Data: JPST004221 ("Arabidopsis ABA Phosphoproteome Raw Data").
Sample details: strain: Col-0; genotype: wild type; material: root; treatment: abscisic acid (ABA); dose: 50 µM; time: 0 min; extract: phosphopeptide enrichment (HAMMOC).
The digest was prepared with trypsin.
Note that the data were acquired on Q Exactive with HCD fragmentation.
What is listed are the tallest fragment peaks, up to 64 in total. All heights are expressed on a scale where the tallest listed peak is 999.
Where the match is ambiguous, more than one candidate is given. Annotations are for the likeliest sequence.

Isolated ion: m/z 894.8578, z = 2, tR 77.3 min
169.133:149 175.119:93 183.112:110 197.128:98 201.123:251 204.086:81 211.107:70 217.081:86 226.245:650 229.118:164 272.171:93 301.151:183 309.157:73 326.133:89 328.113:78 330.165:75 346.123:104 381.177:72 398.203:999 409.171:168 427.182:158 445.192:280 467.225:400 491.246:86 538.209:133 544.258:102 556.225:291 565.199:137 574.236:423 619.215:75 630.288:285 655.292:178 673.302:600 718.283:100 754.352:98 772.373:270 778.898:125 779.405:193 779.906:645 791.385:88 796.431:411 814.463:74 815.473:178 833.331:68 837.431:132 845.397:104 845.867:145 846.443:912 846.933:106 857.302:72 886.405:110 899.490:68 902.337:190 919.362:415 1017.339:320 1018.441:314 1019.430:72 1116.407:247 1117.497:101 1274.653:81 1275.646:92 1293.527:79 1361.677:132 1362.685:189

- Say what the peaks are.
  398.203,y4
673.302,b6
574.236,b5
919.362,y8-H3PO4
467.225,y5-H3PO4
1017.339,y8
556.225,b5-H2O
630.288,y6-H3PO4
445.192,b4
772.373,b7
201.123,a2
1116.407,y9
301.151,y3
655.292,b6-H2O
229.118,b2
427.182,b4-H2O
845.867,precursor-H3PO4 2+
565.199,y5
346.123,int(DTE)
1117.497,y10-H3PO4
326.133,b3-H2O
217.081,int(DT)
1293.527,b11-H3PO4
328.113,int(DTE-H2O)
330.165,int(TEV)
309.157,int(PPN)
381.177,y4-NH3
857.302,y7
211.107,b2-H2O

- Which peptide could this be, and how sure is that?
  EVDTEVVC[+57.0215]EYS[+79.9663]PPNA - almost certain, 99%

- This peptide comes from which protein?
  Mini zinc finger protein 3 (MIF3, Q2Q493), residues 72 to 86; it is shared, with other genes numbering 2.

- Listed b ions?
  b2, b4, b5, b6 and b7.